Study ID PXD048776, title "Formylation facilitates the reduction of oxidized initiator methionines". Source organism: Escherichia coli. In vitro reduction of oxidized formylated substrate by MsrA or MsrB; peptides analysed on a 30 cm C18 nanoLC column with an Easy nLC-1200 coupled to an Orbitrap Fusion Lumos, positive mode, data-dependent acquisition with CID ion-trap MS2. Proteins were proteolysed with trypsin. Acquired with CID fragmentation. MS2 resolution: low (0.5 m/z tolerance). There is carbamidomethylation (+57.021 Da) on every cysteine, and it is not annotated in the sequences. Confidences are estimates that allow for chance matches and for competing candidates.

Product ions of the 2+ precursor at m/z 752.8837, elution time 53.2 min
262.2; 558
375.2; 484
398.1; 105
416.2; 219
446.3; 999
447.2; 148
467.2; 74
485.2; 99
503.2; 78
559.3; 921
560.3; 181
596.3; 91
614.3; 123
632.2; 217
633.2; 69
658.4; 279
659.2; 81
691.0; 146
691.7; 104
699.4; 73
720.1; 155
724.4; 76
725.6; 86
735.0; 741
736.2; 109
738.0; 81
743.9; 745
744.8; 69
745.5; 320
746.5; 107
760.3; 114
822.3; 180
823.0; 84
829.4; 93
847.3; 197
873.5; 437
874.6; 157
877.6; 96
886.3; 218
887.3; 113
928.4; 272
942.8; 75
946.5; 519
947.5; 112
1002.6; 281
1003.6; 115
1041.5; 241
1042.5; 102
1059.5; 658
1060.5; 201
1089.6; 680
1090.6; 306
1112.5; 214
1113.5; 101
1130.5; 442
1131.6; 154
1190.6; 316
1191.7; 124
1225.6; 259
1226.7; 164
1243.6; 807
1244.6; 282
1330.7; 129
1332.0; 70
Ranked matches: {"GADATSEQSVLALSR": "99%"}
Calculated mass: 1503.7529 Da
Precursor error: -0.0 ppm
Cleavages seen: 12 of 14
From protein: Sorbitol-6-phosphate 2-dehydrogenase (srlD, P05707)
Location: 59-73
Taxon: Escherichia coli
Precursor neutral mass: 1503.753 Da
Fragment assignments: y2 (262.2) | y3 (375.2) | b5-H2O (398.1) | b5 (416.2) | y4 (446.3) | y4 M+1 (447.2) | b6-H2O (485.2) | b6 (503.2) | y5 (559.3) | y5 M+1 (560.3) | b7-H2O (614.3) | b7 (632.2) | b7 M+1 (633.2) | y6 (658.4) | y6 M+1 (659.2) | y14++ (724.4) | precursor-H2O++ (743.9) | y7 (745.5) | y7 M+1 (746.5) | b8 (760.3) | b9-H2O (829.4) | b9 (847.3) | y8 (873.5) | y8 M+1 (874.6) | b10-H2O (928.4) | b10 (946.5) | b10 M+1 (947.5) | y9 (1002.6) | y9 M+1 (1003.6) | b11-H2O (1041.5) | b11-H2O M+1 (1042.5) | b11 (1059.5) | b11 M+1 (1060.5) | y10 (1089.6) | y10 M+1 (1090.6) | b12-H2O (1112.5) | b12 (1130.5) | b12 M+1 (1131.6) | y11 (1190.6) | y11 M+1 (1191.7) | b13-H2O (1225.6) | b13-H2O M+1 (1226.7) | b13 (1243.6) | b14 (1330.7)